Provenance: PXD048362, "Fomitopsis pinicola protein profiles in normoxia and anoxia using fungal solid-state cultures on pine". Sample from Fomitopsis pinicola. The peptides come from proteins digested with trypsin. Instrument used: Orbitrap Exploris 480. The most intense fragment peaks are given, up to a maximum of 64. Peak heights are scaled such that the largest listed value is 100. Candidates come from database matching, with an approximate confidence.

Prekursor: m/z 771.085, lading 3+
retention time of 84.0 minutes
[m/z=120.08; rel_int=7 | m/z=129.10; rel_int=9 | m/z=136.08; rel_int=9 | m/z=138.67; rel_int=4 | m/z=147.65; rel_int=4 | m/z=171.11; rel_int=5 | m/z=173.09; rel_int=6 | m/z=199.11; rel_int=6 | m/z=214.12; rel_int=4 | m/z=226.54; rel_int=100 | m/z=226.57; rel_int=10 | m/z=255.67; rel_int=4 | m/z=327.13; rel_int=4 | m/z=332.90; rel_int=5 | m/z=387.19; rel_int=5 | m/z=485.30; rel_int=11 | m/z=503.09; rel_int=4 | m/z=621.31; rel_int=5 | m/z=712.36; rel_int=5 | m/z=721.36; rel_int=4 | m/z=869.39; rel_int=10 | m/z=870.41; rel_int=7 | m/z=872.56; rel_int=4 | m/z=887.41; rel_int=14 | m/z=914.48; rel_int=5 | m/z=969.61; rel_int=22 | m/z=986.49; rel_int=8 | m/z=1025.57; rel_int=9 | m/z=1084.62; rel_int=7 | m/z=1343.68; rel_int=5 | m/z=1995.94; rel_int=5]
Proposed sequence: EASGLKDADVQLDPTAIDVLIK, 0.60
Neutral mass: 2310.233 Da
Identified fragments:
  129.10 y(1)-18
  173.09 a(2)
  327.13 b(4)-18
  485.30 y(9)^2+
  869.39 b(9)-18
  872.56 y(8)
  887.41 b(9)
  969.61 y(9)
  986.49 b(10)
  1084.62 y(10)